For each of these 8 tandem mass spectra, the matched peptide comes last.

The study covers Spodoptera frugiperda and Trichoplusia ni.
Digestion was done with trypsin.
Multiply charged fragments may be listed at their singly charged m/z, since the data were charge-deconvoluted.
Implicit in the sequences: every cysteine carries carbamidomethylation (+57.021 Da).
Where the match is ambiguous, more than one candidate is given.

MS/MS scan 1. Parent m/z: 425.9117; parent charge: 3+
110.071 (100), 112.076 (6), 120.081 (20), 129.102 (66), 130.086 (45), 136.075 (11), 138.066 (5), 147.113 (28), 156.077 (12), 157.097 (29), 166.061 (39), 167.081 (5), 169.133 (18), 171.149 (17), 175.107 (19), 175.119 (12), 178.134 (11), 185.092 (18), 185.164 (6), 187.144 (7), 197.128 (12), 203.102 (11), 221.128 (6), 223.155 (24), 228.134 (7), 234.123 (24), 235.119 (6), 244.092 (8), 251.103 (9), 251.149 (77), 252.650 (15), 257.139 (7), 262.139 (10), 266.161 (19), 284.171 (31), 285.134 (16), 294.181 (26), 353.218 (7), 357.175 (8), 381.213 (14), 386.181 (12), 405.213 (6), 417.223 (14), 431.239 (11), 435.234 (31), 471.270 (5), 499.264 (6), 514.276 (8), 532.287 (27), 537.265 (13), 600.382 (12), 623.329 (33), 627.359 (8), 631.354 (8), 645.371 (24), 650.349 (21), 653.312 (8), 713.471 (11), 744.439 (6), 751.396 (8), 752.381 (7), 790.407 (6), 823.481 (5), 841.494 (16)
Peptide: IHPSPVLTFHK
How sure: 99%
Could also be: -
Peak labels: imm(H) 110.071, imm(F) 120.081, y1-H2O 129.102, y1-NH3 130.086, y1 147.113, internal-PS-CO 157.097, internal-PS-H2O 167.081, internal-PV-CO 169.133, internal-PS 185.092, internal-PV 197.128, a2 223.155, internal-HP 235.119, b2 251.149, internal-FH-CO 257.139, y2-H2O 266.161, y2 284.171, internal-FH 285.134, internal-PSPV 381.213, internal-TFH 386.181, b4-H2O 417.223, y3 431.239, b4 435.234, internal-LTFH 499.264, b5-H2O 514.276, b5 532.287, y5-H2O 627.359, b6 631.354, y5 645.371, b7 744.439, y7-H2O 823.481, y7 841.494

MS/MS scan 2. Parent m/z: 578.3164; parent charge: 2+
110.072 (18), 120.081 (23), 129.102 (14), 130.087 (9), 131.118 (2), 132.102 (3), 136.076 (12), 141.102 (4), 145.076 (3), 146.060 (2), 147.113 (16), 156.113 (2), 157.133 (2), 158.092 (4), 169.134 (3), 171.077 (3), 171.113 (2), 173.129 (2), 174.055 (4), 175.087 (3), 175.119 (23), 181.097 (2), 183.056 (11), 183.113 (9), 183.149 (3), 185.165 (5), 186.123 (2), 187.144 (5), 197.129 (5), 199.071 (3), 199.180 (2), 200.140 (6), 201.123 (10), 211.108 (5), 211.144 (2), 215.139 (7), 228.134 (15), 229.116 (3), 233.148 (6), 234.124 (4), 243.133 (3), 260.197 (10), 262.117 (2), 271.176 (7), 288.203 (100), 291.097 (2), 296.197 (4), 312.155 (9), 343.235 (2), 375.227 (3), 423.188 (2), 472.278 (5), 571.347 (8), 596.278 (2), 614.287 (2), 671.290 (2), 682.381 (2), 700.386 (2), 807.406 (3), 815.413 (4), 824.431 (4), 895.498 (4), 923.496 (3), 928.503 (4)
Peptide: LNLDEPVDIK
How sure: 90%
Could also be: LNLDEPVDLK (5%)
Peak labels under the best match: y1-H2O 129.102, y1-NH3 130.087, y1 147.113, a2 200.140, b2-NH3 211.108, b2 228.134, y2 260.197, y3 375.227, y5 571.347, y6-H2O 682.381, y6 700.386, y7 815.413, y8 928.503

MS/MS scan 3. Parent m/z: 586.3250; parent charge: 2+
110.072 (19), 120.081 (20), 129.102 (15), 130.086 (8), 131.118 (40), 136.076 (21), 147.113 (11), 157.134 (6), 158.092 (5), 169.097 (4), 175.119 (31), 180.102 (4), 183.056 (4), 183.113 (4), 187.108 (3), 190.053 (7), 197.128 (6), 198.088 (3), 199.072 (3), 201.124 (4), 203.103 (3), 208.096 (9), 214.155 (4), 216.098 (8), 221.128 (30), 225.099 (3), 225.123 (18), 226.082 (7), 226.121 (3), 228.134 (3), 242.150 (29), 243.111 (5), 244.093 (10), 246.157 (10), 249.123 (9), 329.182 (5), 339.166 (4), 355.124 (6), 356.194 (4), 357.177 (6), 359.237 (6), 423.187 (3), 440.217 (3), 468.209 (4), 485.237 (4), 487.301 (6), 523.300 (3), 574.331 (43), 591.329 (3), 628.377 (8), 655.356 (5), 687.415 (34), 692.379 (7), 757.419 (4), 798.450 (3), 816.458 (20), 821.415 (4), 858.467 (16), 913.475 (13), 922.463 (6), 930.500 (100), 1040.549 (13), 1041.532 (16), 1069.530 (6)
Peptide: LQNEISQIAR
How sure: 99%
Could also be: -
Peak labels: y1-NH3 158.092, y1 175.119, internal-IS-H2O 183.113, internal-SQ-H2O 198.088, internal-IS 201.124, a2 214.155, internal-SQ 216.098, b2-NH3 225.123, internal-NE-H2O 226.082, b2 242.150, internal-QN 243.111, internal-NE 244.093, y2 246.157, internal-ISQ 329.182, b3-NH3 339.166, b3 356.194, internal-NEI 357.177, y3 359.237, b4-NH3 468.209, b4 485.237, y4 487.301, y5 574.331, y6 687.415, y7-H2O 798.450, y7 816.458, y8-NH3 913.475, y8 930.500, y9-H2O 1040.549, y9-NH3 1041.532

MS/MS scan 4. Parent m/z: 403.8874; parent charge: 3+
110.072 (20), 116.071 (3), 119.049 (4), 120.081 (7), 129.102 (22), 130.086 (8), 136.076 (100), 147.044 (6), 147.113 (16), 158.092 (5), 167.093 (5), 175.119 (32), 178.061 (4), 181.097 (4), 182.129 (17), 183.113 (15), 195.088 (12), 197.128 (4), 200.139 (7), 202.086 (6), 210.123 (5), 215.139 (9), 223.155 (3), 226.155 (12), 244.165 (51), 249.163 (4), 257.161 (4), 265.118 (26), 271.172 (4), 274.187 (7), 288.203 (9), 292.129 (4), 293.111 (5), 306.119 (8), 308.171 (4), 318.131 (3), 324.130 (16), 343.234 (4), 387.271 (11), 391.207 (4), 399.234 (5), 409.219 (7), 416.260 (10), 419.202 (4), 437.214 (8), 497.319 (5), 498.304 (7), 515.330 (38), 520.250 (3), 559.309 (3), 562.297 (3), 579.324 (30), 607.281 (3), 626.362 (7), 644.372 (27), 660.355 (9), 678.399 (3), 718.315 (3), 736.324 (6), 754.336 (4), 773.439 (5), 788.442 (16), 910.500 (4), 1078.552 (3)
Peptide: LEGHITSEVPK
How sure: 99%
Could also be: -
Peak labels: imm(H) 110.072, y1-H2O 129.102, y1-NH3 130.086, y1 147.113, a2 215.139, y2-H2O 226.155, y2 244.165, internal-EGH-H2O 306.119, internal-GHI 308.171, internal-TSE 318.131, internal-EGH 324.130, y3 343.234, a4 409.219, b4-H2O 419.202, b4 437.214, y5 559.309, y6 660.355, y7 773.439, y8 910.500, y10-H2O 1078.552

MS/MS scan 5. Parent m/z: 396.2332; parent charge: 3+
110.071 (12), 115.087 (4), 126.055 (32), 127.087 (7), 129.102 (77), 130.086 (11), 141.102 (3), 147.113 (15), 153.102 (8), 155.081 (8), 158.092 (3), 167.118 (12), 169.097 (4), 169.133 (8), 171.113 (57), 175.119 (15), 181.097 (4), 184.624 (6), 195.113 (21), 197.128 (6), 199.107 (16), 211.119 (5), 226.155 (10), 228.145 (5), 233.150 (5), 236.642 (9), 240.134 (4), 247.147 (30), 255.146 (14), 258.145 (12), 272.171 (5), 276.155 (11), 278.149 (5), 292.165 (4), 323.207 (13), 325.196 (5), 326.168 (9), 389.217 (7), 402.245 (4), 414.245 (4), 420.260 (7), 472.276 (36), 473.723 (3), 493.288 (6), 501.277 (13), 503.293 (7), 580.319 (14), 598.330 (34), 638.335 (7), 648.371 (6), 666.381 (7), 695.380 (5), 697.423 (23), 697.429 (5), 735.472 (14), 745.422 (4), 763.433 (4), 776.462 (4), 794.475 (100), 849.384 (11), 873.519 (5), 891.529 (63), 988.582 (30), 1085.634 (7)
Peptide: TPPPPPKPVEK
How sure: 99%
Could also be: -
Peak labels: y1-H2O 129.102, y1-NH3 130.086, y1 147.113, internal-PP-CO 167.118, internal-PV-CO 169.133, a2 171.113, b2-H2O 181.097, internal-PP 195.113, internal-PV 197.128, b2 199.107, internal-PK 226.155, y4 2+ 236.642, y2-H2O 258.145, y2 276.155, b3-H2O 278.149, internal-PPP 292.165, internal-PPK 323.207, internal-PVE 326.168, internal-PPPP 389.217, internal-PPPK 420.260, y4 472.276, internal-PPKPVE 648.371, y6 697.423, y7-H2O 776.462, y7 794.475, y8-H2O 873.519, y8 891.529, y9 988.582, y10 1085.634

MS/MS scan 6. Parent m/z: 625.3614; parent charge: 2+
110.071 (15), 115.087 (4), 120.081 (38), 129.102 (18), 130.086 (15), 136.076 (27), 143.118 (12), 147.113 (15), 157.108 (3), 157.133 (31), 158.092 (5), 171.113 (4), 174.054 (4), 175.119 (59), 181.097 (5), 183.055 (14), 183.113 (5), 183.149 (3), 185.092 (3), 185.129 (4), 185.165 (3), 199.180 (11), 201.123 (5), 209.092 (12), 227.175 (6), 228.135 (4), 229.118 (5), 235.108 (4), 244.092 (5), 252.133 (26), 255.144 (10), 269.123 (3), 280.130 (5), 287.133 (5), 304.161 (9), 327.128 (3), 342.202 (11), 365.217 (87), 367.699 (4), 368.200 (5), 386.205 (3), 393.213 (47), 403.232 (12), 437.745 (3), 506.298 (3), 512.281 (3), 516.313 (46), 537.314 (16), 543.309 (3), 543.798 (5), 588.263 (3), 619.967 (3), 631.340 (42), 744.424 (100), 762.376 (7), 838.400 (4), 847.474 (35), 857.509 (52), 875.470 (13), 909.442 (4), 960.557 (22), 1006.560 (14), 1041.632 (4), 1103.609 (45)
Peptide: [Gln->pyro-Glu]-QPALLLDLVER
How sure: 99%
Could also be: -
Peak labels: y1-H2O 157.108, internal-AL-CO 157.133, y1-NH3 158.092, y1 175.119, a2 181.097, internal-AL 185.129, internal-LL-CO 199.180, internal-LD-CO 201.123, b2 209.092, internal-LL 227.175, internal-LD 229.118, a3 252.133, b3 280.130, y2-NH3 287.133, y2 304.161, internal-LLD 342.202, a4 365.217, y3-NH3 386.205, b4 393.213, y3 403.232, b5 506.298, y4 516.313, y5 631.340, y6 744.424, y7 857.509, y9 1041.632

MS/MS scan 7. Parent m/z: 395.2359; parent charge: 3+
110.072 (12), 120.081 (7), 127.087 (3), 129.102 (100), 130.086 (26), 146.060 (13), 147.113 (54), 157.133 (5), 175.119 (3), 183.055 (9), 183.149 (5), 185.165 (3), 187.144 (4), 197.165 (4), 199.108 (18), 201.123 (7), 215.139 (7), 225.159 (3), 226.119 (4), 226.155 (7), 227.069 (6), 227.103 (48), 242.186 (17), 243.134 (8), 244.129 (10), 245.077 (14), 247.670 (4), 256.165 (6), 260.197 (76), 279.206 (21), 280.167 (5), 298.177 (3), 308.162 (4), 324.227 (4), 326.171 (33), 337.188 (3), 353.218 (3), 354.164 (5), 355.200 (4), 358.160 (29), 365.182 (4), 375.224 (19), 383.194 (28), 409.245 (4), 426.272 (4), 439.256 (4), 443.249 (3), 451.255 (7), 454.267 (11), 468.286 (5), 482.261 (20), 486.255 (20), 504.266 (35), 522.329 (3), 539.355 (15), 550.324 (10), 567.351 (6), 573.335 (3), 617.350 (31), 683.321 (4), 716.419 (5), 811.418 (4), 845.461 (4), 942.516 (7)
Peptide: LKPEVLEDLK
How sure: 99%
Could also be: -
Peak labels: y1-H2O 129.102, y1-NH3 130.086, y1 147.113, b2-NH3 225.159, b2 242.186, y2 260.197, internal-PEV-H2O 308.162, internal-PEV 326.171, internal-KPE-H2O 337.188, internal-KPE 355.200, internal-LED 358.160, y3 375.224, internal-PEVL 439.256, b4-NH3 451.255, internal-KPEV 454.267, b4 468.286, y4-H2O 486.255, y4 504.266, a5 539.355, b5-NH3 550.324, b5 567.351, y5 617.350, internal-PEVLED 683.321, y6 716.419, y7 845.461, y8 942.516

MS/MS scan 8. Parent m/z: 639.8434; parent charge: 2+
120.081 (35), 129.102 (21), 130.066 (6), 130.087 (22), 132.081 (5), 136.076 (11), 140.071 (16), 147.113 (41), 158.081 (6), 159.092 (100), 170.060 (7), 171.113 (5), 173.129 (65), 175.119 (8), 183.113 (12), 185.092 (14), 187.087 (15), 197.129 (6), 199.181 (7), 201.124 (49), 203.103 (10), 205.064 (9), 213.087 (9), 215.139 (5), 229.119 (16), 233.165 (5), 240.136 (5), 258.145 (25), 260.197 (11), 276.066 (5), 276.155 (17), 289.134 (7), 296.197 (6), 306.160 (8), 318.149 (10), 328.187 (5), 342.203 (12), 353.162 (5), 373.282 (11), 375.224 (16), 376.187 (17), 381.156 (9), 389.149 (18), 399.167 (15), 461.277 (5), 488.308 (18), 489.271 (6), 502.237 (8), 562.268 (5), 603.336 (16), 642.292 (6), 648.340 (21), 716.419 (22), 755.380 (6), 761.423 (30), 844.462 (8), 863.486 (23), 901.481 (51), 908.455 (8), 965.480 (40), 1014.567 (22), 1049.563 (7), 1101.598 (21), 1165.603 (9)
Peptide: ISLGM[Oxidation]LCDLLK
How sure: 99%
Could also be: -
Peak labels: y1-H2O 129.102, y1-NH3 130.087, y1 147.113, a2 173.129, b2-H2O 183.113, b2 201.124, internal-SLG-H2O 240.136, internal-SLG 258.145, y2 260.197, b3-H2O 296.197, internal-LGM[Oxidation] 318.149, internal-DLL 342.203, y3 373.282, internal-LCD 389.149, y4 488.308, internal-LCDL 502.237, y5 648.340, y6 761.423, y7-CH4SO 844.462, y8-CH4SO 901.481, y7 908.455, y8 965.480, y9-CH4SO 1014.567, y10-CH4SO 1101.598, y10 1165.603